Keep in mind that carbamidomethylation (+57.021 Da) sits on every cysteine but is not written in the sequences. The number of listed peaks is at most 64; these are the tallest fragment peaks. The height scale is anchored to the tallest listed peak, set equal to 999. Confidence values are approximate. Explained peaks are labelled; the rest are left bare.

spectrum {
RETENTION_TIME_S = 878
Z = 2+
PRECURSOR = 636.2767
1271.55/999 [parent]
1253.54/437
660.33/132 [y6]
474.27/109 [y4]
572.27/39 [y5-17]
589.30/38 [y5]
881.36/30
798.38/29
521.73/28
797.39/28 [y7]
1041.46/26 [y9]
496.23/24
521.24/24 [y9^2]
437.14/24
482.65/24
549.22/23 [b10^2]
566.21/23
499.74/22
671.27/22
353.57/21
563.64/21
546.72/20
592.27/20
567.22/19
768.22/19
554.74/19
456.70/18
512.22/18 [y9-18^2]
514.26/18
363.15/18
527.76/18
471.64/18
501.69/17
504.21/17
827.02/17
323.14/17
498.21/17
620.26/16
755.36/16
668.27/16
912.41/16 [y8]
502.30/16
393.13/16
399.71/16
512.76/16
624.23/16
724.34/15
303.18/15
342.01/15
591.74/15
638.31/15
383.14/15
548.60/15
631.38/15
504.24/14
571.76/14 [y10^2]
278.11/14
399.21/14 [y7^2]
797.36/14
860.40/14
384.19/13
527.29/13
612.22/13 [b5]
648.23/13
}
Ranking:
1) ETEN[Deamidated]HADLADR (99%)
Modified residues: deamidation on N4; Molecular formula: C50H78N16O23; Calculated monoisotopic mass: 1270.5426 Da; Bonds covered: 8 of 10; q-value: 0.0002; Protein: RNA polymerase-binding transcription factor DksA (dksA, B8H0C0); Protein positions: 55-65; Precursor neutral mass: 1270.539 Da; Residues the ladder does not order: L8-D10

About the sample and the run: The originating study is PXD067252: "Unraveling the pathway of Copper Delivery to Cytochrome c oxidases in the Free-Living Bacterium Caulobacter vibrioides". The biological material was derived from Caulobacter vibrioides NA1000. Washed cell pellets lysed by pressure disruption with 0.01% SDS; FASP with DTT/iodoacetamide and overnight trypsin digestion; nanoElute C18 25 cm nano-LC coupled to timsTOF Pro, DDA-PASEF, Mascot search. Experimental condition: strain: NA1000; material: whole cells. The digesting enzyme was trypsin. The instrument used was timsTOF Pro.